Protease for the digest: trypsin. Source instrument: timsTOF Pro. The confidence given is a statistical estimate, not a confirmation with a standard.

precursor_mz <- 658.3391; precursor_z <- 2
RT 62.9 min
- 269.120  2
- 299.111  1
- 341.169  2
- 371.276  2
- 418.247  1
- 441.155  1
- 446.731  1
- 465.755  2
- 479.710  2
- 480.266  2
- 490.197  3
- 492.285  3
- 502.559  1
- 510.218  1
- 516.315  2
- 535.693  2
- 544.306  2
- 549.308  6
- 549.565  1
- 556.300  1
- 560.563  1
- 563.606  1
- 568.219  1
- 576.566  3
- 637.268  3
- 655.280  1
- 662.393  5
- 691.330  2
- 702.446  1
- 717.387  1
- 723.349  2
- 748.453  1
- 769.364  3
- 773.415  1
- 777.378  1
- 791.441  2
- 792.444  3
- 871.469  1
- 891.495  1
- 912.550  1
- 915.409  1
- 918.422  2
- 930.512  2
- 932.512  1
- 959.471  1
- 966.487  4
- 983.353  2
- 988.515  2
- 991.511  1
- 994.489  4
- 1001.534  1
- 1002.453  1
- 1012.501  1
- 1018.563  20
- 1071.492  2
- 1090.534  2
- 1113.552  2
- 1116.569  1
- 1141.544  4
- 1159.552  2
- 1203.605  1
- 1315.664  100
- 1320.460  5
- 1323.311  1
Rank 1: (-17.03)-QADARELGGLFR 99%
PTMs: cyclisation to pyroglutamate on the N-terminus
Chemical formula: C57H90N18O18
Calculated mass: 1314.6680 Da
Cleavages seen: 7 of 11
Assigned peaks: y4 at 492.29, y5 at 549.31, y6 at 662.39, y7 at 791.44, y9 at 1018.56, b10 at 994.49, b11 at 1141.54, y3-NH3 at 418.25, y7-H2O at 773.42, y8-NH3 at 930.51, y8-NH3++ at 465.76, y9-NH3 at 1001.53, y10-NH3 at 1116.57, b6-NH3 at 637.27, a10 at 966.49, a11 at 1113.55, prec at 1315.66